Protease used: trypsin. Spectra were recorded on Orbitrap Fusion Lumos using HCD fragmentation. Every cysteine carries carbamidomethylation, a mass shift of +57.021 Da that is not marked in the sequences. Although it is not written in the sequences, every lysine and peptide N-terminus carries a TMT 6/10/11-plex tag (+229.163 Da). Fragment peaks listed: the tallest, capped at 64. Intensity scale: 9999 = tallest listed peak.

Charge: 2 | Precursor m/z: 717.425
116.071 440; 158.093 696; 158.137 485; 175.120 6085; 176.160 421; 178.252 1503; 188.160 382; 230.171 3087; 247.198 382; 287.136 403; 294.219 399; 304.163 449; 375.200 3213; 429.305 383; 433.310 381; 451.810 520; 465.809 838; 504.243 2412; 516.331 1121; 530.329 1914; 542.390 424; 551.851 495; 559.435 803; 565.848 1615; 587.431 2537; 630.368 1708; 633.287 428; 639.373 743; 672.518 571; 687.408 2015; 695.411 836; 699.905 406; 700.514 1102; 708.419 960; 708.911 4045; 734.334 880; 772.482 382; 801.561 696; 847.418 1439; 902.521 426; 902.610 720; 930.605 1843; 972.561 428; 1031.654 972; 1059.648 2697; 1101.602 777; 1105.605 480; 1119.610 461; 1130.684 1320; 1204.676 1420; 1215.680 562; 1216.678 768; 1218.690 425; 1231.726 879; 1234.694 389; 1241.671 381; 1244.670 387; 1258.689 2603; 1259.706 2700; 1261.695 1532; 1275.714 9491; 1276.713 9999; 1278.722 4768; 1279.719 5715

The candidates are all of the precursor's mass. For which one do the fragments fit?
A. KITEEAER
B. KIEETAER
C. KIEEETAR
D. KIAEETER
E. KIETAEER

A - KITEEAER.

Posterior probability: 0.99
Peak annotations: 158.093 y1-NH3, 175.120 y1, 230.171 whole tag, 287.136 y2-NH3, 304.163 y2, 375.200 y3, 465.809 b4^2+, 504.243 y4, 530.329 b5^2+, 559.435 a1, 565.848 b6^2+, 587.431 b1, 630.368 b7^2+, 633.287 y5, 672.518 a2, 700.514 b2, 708.419 precursor-H2O^2+, 708.911 precursor-NH3^2+, 734.334 y6, 801.561 b3, 847.418 y7, 902.610 a4, 930.605 b4, 1031.654 a5, 1059.648 b5, 1130.684 b6